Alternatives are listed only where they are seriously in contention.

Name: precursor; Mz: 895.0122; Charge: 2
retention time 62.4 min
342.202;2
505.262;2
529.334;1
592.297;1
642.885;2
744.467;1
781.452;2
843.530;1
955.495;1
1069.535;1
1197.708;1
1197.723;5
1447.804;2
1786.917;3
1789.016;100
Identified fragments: {"y5": 529.334, "y7 +SK": 744.467, "y8 +V": 843.530, "y12": 1197.723, "y13²⁺ +S": 642.885, "y14 +Y": 1447.804, "b3 +VEI": 342.202, "b4 +Y": 505.262, "b5 +S": 592.297, "p": 1789.016}
Peptide call: VEIYSPASVVSKPLATK (good, 90%)
Chemical formula: C82H137N19O25
Matched intensity: 92%
Backbone bonds with an ion: 6 of 16
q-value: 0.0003
Protein: Tail fiber protein (A0A6M4BD05)
Location: 34-50
Order not shown by the fragments: V1-I3, P6-V9, S11-K12, P13-K17

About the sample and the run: Digest: trypsin. Acquisition was done on timsTOF HT.